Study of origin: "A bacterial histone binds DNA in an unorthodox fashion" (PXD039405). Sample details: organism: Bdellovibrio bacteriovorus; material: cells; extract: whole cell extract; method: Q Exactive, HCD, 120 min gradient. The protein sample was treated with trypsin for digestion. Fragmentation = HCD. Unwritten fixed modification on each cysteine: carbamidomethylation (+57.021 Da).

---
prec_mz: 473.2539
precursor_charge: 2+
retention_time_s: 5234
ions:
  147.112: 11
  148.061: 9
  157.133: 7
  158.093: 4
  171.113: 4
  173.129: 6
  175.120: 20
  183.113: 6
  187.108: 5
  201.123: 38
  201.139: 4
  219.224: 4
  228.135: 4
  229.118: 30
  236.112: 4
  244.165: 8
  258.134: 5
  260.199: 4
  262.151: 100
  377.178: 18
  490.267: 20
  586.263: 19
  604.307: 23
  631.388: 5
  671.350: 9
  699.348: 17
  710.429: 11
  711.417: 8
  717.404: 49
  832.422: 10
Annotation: y1 = 175.120; y2 = 262.151; y3 = 377.178; y4 = 490.267; y5 = 604.307; y7 = 832.422; b2 = 229.118; y1-NH3 = 158.093; a2 = 201.123; LN internal = 228.135
Proposed peptide: LDLNLDSR
Match confidence: very high, 99%
Modifications: none; Share of listed intensity explained: 58%; Cleavages seen: 7 of 7; Neutral mass: 944.493 Da; Order not shown by the fragments: none